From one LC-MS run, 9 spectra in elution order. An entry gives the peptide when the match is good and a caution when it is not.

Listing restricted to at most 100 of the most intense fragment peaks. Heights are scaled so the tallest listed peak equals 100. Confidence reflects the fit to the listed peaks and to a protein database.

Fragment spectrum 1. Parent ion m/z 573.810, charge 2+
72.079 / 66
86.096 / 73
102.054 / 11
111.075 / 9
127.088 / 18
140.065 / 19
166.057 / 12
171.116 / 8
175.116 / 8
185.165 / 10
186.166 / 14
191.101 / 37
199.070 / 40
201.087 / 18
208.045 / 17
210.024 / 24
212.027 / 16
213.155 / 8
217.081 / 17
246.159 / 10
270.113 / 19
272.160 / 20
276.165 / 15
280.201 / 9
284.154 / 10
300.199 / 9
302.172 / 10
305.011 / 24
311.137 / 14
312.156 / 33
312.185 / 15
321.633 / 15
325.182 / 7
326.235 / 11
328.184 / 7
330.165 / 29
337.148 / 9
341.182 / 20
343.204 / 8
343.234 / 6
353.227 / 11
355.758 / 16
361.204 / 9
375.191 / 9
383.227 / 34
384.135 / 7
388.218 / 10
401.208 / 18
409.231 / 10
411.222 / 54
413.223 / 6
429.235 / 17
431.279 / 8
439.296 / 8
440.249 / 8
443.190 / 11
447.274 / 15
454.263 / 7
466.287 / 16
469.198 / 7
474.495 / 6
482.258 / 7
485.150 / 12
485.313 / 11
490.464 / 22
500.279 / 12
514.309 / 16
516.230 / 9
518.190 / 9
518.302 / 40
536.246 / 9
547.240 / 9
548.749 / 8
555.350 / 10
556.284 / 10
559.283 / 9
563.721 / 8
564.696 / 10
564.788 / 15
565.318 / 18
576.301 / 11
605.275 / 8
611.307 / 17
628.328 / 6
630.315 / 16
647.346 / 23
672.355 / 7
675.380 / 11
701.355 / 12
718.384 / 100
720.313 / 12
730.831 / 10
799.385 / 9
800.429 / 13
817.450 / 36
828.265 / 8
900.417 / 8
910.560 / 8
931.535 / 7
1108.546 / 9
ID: ESLVAEAK[+43.0058]TR, fairly high, 90%
Calculated mass: 1145.6041 Da
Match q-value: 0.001
Identified fragments: 718.384: y6 | 86.096: immonium L/I | 72.079: immonium V | 411.222: b4-H2O | 518.302: y4 | 199.070: b2-H2O | 817.450: y7 | 312.156: b3-H2O | 330.165: b3 | 647.346: y5 | 201.087: internal AE | 611.307: b6-H2O | 217.081: b2 | 429.235: b4 | 630.315: y5-NH3 | 447.274: y3 | 276.165: y2 | 800.429: y7-NH3 | 500.279: b5 | 701.355: y6-NH3 | 102.054: a1 | 409.231: y7++ | 302.172: a3 | 175.116: y1 | 482.258: b5-H2O

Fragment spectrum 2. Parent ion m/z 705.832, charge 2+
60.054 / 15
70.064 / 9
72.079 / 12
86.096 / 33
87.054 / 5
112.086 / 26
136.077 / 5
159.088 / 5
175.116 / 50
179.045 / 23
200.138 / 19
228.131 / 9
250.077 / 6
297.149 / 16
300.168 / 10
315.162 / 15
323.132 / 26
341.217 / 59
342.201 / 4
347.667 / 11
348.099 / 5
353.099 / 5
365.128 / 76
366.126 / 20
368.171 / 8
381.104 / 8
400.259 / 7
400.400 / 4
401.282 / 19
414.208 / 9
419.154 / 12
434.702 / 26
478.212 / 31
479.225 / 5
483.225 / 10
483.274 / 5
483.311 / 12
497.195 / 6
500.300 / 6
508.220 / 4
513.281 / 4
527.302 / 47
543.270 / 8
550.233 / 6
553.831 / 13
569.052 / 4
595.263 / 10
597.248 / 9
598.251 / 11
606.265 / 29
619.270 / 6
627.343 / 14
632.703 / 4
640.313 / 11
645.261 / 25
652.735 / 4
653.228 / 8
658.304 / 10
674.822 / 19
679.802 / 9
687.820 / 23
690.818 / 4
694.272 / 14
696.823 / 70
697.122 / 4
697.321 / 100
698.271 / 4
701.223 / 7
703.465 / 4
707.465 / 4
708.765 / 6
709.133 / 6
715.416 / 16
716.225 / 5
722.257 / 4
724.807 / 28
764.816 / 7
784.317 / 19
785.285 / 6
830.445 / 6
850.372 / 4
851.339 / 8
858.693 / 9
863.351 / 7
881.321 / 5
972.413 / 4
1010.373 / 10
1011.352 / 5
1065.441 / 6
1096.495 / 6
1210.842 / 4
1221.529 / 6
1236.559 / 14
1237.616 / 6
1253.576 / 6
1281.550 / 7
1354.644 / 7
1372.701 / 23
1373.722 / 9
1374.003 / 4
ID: LSNLDDANEIIR, carrying a calcium ion in place of two protons (+37.947 Da) at an undetermined site, very low, 25%
Identified fragments: 697.321: parent-NH3++ | 696.823: parent-H2O++ | 175.116: y1 | 86.096: immonium L/I | 112.086: immonium R-NH3 | 401.282: y3 | 715.416: y6 | 315.162: b3 | 1236.559: b11 | 627.343: y5-NH3 | 1010.373: b9 | 597.248: y10-NH3++ | 830.445: y7 | 1096.495: y9 | 87.054: immonium N | 881.321: b8

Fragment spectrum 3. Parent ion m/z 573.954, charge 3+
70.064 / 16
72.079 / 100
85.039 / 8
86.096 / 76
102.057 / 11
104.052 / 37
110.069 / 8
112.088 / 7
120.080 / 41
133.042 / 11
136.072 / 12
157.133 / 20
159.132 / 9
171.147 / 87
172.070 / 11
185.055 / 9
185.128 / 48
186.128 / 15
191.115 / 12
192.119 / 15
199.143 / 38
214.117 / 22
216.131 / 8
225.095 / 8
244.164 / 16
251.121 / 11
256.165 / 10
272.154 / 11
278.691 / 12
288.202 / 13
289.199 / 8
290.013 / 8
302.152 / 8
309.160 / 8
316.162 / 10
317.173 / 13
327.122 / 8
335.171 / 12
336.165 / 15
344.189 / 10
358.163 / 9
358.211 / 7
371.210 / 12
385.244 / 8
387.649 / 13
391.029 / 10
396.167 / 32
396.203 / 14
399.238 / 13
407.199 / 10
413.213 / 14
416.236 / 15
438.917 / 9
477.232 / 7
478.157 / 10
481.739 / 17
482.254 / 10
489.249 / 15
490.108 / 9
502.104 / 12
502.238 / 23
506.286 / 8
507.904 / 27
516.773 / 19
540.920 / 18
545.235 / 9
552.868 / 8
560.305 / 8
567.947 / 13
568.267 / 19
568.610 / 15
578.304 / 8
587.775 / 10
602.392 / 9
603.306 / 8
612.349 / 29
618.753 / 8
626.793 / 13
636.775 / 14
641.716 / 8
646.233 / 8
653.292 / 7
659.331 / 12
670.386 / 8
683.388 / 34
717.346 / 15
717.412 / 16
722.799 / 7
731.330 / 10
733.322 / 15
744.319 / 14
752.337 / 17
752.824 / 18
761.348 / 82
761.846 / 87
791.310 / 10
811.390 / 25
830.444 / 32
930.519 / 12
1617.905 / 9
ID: VVGPDGEVIVNGEEIR plus a potassium ion in place of a proton (+37.956 Da), site not determined, low, 40%
Identified fragments: 72.079: immonium V | 761.846: y14++ iso1 | 171.147: a2 | 761.348: y14++ | 86.096: immonium L/I | 199.143: b2 | 568.267: parent-NH3+++ | 540.920: y15+++ | 752.824: y14-NH3++ | 752.337: y14-H2O++ | 70.064: immonium P | 717.346: y6 | 567.947: parent-H2O+++ | 399.238: y3-H2O | 288.202: y2 | 626.793: y11++ | 256.165: b3 | 302.152: y5++ | 603.306: y5

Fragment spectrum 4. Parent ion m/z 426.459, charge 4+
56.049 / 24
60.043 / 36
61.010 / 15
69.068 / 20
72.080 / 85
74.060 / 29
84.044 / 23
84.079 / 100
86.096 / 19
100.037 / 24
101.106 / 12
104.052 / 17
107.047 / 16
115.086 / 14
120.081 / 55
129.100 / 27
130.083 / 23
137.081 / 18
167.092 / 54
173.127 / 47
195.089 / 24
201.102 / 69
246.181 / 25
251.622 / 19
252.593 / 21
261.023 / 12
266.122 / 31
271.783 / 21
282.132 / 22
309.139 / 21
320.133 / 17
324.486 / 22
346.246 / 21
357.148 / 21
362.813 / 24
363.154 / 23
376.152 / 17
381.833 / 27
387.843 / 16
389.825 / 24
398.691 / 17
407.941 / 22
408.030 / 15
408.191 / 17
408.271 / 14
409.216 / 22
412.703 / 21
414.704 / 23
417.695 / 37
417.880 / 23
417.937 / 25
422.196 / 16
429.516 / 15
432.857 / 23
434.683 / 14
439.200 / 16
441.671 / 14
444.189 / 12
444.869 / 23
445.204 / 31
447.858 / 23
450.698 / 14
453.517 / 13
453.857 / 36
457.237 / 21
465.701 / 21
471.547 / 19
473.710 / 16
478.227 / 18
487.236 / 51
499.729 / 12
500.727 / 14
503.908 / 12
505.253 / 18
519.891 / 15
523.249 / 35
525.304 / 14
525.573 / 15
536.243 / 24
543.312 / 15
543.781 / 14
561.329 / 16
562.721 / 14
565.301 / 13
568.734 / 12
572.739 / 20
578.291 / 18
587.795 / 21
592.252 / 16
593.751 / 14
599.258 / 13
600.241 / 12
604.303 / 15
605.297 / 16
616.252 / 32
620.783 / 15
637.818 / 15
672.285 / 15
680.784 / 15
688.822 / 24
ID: GHAYTSLFIDSQVVK, carrying a calcium ion in place of two protons (+37.947 Da) at an undetermined site, fairly high, 90%
Identified fragments: 84.079: immonium K-NH3 | 72.080: immonium V | 120.081: immonium F | 167.092: a2 | 487.236: y8++ | 173.127: y3++ | 60.043: immonium S | 266.122: b3 | 74.060: y1++ | 246.181: y2 | 195.089: b2 | 84.044: immonium Q-NH3 | 309.139: b6++ | 86.096: immonium L/I | 578.291: y10-H2O++ | 478.227: y8-H2O++ | 422.196: parent-NH3++++ | 543.312: y5-NH3 | 637.818: y11++ | 543.781: y9++ | 599.258: b6-H2O | 101.106: immonium K

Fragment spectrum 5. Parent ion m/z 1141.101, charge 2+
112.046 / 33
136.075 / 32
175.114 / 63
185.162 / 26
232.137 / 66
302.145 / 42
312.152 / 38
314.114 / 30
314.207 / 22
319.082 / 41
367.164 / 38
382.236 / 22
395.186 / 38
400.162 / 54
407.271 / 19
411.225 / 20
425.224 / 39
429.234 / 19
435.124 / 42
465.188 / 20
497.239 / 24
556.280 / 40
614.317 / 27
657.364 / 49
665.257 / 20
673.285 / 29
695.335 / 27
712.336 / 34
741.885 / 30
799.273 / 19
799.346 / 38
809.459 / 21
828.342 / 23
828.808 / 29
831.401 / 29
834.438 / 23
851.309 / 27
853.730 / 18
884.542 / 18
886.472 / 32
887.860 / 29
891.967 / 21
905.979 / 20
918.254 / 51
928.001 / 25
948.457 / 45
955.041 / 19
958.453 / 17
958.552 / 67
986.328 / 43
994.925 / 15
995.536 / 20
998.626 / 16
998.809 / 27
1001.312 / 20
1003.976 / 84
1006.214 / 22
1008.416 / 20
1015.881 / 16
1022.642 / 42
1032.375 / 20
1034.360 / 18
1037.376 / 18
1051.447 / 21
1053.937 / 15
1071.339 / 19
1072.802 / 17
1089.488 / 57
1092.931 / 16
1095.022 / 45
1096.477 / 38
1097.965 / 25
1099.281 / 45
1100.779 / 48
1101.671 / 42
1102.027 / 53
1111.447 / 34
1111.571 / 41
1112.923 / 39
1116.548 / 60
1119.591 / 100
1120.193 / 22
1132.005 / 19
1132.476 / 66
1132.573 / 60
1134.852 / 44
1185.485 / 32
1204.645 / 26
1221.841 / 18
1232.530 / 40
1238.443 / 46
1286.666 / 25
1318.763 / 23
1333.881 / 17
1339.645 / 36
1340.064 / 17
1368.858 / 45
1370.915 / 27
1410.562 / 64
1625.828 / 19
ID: no reliable match

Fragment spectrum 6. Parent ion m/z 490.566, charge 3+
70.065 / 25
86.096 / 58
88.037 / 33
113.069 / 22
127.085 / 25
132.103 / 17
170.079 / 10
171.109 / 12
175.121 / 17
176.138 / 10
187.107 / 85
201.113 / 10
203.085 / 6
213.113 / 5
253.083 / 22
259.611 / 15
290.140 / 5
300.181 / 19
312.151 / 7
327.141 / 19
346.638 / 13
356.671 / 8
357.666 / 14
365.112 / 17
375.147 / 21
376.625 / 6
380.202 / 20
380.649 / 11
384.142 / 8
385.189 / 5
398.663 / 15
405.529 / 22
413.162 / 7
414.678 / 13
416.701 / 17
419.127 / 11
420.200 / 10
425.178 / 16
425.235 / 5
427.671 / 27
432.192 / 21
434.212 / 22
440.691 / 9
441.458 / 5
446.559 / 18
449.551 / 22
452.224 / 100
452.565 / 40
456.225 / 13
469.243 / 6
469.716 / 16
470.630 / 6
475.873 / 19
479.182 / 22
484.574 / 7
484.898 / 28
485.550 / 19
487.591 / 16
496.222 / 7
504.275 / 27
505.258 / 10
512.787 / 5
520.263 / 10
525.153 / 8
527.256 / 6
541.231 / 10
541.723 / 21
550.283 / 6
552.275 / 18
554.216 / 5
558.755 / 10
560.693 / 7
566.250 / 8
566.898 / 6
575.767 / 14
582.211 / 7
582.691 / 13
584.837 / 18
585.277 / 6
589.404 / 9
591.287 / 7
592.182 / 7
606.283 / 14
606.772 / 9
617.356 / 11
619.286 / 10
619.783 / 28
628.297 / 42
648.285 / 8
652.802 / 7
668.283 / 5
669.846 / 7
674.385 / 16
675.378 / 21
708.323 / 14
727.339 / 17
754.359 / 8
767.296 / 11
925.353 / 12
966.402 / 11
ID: DVSELVDGIDTLR, carrying a calcium ion in place of two protons (+37.947 Da) at an undetermined site, fairly high, 90%
Identified fragments: 452.224: y12+++ | 187.107: a2 | 86.096: immonium L/I | 628.297: y11++ | 619.783: y11-NH3++ | 484.898: parent-NH3+++ | 504.275: y4 | 300.181: y5-H2O++ | 175.121: y1 | 674.385: y6 | 575.767: y10-H2O++ | 966.402: b9 | 617.356: y5 | 619.286: y11-H2O++ | 520.263: y9++ | 413.162: b4-H2O

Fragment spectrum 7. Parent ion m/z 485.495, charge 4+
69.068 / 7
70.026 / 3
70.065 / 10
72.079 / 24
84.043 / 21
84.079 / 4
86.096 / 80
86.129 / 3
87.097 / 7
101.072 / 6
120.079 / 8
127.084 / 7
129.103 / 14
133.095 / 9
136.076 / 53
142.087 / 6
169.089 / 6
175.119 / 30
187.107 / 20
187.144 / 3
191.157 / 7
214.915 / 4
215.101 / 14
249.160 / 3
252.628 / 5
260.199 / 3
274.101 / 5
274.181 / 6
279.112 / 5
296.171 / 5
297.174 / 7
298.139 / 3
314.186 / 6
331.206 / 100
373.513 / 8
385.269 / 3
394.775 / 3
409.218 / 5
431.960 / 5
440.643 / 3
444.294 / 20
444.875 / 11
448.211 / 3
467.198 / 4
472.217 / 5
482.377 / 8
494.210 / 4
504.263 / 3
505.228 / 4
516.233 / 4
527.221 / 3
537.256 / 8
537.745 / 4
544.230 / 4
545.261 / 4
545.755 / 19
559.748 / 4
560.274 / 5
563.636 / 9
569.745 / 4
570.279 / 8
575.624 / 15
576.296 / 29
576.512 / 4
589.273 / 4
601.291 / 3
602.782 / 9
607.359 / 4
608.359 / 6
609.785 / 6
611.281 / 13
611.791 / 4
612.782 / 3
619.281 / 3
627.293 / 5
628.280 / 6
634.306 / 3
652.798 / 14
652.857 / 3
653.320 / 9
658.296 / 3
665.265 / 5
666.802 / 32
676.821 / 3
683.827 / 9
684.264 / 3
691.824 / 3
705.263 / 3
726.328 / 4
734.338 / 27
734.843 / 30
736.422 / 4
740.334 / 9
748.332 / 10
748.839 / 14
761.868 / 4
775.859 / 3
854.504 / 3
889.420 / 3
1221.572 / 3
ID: unassigned

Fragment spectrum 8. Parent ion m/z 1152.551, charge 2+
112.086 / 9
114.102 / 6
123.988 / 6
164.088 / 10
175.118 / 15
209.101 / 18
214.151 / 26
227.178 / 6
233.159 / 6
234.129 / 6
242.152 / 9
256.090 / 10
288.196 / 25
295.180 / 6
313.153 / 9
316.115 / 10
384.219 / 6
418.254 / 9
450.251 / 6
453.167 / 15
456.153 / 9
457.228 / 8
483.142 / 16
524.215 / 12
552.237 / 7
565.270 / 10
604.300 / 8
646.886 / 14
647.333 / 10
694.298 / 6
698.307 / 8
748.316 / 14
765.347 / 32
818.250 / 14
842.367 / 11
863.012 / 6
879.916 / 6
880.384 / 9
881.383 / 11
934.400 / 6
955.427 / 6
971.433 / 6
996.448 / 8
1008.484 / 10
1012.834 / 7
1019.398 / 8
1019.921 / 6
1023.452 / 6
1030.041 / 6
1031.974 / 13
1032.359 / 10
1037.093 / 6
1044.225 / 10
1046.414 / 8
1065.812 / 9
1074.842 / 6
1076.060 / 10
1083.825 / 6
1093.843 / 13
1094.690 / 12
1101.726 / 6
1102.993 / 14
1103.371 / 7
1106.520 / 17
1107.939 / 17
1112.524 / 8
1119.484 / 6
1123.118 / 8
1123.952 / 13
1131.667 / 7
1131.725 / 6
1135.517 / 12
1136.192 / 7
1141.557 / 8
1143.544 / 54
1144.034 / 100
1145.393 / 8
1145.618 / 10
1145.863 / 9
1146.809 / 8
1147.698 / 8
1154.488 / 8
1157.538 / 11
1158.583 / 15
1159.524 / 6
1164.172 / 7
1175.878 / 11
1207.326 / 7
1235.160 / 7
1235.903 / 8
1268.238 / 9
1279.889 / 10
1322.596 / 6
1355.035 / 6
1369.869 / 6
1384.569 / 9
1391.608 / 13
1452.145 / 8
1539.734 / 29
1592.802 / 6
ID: QIAHDEAPWVYLDYADELR, fairly high, 90%
Calculated mass: 2303.0859 Da
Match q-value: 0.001
Identified fragments: 1144.034: parent-NH3++ | 1143.544: parent-H2O++ | 765.347: b7 | 1539.734: y12 | 214.151: a2 | 175.118: y1 | 453.167: internal AHDE | 748.316: b7-NH3 | 1031.974: y17++ | 881.383: y7 | 1157.538: y9 | 565.270: b5 | 242.152: b2 | 112.086: immonium R-NH3 | 996.448: y16++ | 1023.452: y17-NH3++

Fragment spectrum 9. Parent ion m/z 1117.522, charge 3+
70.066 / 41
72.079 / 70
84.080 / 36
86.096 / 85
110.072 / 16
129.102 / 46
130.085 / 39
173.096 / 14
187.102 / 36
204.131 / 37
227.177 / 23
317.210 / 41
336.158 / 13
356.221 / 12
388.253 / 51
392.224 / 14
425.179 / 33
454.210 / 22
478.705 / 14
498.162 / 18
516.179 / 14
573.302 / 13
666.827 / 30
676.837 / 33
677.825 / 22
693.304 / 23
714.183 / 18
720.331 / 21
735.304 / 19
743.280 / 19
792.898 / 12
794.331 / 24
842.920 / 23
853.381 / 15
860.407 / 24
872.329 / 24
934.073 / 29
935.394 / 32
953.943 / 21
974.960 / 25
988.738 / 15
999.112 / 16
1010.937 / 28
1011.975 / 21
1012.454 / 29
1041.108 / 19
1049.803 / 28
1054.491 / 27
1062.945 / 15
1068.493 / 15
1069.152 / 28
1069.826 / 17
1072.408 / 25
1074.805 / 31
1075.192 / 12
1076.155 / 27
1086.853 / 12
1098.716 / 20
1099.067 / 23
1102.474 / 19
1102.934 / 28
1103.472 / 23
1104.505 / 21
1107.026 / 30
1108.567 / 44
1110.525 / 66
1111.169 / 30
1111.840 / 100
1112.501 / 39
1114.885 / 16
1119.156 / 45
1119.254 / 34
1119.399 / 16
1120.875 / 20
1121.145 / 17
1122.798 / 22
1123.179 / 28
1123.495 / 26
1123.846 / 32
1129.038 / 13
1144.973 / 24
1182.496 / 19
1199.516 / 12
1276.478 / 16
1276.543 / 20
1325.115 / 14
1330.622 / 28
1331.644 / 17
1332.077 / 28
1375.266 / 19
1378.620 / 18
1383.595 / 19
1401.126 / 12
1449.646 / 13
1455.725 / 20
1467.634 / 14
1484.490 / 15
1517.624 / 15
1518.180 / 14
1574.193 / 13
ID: none found

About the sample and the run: Sampled organism(s): Haloferax mediterranei ATCC 33500. The study characterises the membrane proteome of the haloarchaeon Haloferax mediterranei grown anaerobically with nitrate (denitrifying conditions). Membranes were solubilised with Triton X-100 into micelles, which were enriched for denitrification enzymes by two anion-exchange chromatography steps, and the crude extract and eluates were analysed by LC-MS/MS. Experimental condition: strain: R-4 (ATCC 33500); material: membrane fraction (detergent micelles); genotype: wild type; treatment: anaerobic with 50 mM nitrate (denitrifying); time: 6 days anaerobic incubation; medium: 20% salt water with 0.5% yeast extract; extract: Triton X-100 solubilised membrane proteins; method: reversed-phase peptide LC, positive ESI QTOF, Auto MS/MS. Digestion enzyme: trypsin. Fragmentation: CID.